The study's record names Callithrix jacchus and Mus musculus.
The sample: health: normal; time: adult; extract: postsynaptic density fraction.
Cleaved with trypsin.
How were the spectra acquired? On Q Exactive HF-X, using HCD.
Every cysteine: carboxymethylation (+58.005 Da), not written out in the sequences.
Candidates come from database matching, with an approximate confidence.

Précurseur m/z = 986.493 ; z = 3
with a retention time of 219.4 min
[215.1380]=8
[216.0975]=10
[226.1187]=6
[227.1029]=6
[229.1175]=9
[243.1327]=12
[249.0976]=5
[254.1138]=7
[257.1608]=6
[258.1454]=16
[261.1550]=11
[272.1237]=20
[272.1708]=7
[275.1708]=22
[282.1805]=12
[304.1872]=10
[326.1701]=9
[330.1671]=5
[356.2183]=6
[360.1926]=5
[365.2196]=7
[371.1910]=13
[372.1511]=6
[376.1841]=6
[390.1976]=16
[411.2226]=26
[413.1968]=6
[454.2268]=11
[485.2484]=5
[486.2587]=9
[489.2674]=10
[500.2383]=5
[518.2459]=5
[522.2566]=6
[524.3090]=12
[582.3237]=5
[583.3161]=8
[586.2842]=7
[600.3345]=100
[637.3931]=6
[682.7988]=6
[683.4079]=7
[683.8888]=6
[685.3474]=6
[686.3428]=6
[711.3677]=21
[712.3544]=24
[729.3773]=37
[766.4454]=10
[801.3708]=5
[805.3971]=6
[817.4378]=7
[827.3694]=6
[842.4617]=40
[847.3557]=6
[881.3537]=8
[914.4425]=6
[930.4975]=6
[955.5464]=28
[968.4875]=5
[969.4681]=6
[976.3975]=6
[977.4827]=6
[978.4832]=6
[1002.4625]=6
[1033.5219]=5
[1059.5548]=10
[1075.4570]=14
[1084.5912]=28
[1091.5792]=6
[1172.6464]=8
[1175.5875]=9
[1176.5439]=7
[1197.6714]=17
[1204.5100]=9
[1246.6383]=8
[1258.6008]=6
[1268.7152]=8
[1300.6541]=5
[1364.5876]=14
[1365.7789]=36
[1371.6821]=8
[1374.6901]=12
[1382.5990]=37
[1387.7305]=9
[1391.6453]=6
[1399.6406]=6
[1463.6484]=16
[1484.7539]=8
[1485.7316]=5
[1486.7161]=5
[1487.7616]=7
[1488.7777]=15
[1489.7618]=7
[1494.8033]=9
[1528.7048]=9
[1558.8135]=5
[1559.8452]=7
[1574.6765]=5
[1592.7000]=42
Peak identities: y2 (275.17), y3 (390.20), y5 (600.33), y6 (729.38), y7 (842.46), y8 (955.55), y9 (1084.59), y10 (1197.67), y11 (1268.72), y13 (1494.80), b5 (518.25), b8 (881.35), b12 (1364.59), b12^2+ (682.80), b13 (1463.65), b14 (1592.70), y2-H2O (257.16), y2-NH3 (258.15), y4-NH3 (486.26), y5-H2O (582.32), y6-H2O (711.37), y6-NH3 (712.35), b3-H2O (272.12), b4-H2O (371.19), b5-H2O (500.24), b14-CH4SO (1528.70), b14-H2O (1574.68), int LE-CO (215.14), int PE (227.10), int VE (229.12), int LE (243.13), int PAL (282.18), int VEP (326.17), int TVE (330.17), int LEL (356.22), int EPAL (411.22), int PIDQ (454.23), int PALEL (524.31), int PALELL (637.39)
Potential peptides:
1. STTVETM[+15.9949]DPEKEVEPALELLEPIDQK | 99%
Calculated mass: 2956.4475 Da; Matched intensity: 57%; Bond coverage: 14 of 25; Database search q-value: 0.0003; Neutral mass: 2956.457 Da; Stretches of unproven order: S1-E5, T6-D8, P9-E12, P22-I23, Q25-K26